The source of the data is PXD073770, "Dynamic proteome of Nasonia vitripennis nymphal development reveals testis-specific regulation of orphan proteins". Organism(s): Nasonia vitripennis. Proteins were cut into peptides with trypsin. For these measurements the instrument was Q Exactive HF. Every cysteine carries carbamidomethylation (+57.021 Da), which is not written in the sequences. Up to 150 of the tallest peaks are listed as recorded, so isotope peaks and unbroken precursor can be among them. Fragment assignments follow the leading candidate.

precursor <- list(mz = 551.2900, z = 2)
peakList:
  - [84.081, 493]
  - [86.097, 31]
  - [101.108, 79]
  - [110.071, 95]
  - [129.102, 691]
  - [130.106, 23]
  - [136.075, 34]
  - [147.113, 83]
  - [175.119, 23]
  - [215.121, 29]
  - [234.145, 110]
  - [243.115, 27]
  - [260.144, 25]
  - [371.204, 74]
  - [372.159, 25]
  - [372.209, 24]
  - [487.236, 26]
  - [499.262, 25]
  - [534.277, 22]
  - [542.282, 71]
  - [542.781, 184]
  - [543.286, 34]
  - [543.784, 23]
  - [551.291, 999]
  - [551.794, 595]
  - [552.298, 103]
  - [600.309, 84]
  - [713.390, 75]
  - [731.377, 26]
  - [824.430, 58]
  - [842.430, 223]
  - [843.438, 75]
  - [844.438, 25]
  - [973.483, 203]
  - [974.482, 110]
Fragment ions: 84.081 imm(K-NH3), 86.097 imm(L/I), 101.108 a1, 110.071 imm(H), 129.102 y1-H2O, 130.106 y1-H2O 13C, 147.113 y1, 234.145 y2, 243.115 b2-NH3, 260.144 b2, 371.204 y3, 372.159 b3-NH3, 372.209 y3 13C, 487.236 y8(2+), 499.262 y4, 542.282 p-H2O(2+), 542.781 p-NH3(2+), 543.286 p-NH3(2+) 13C, 543.784 p-NH3(2+) 13C2, 551.291 p(2+), 551.794 p(2+) 13C, 552.298 p(2+) 13C2, 600.309 y5, 713.390 y6, 731.377 b6, 824.430 y7-H2O, 842.430 y7, 843.438 y7 13C, 844.438 y7 13C2, 973.483 y8, 974.482 y8 13C
Plausible peptides: {"KMEITQHSK": 0.99}
Calculated mass: 1100.5648 Da
Mass error: +0.6 ppm
Matched intensity: 98%
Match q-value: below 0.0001
From protein: 60S ribosomal protein L37a (100118269, A0A7M7IUW2)
Protein positions: 87-95
Precursor neutral mass: 1100.565 Da
Order not shown by the fragments: none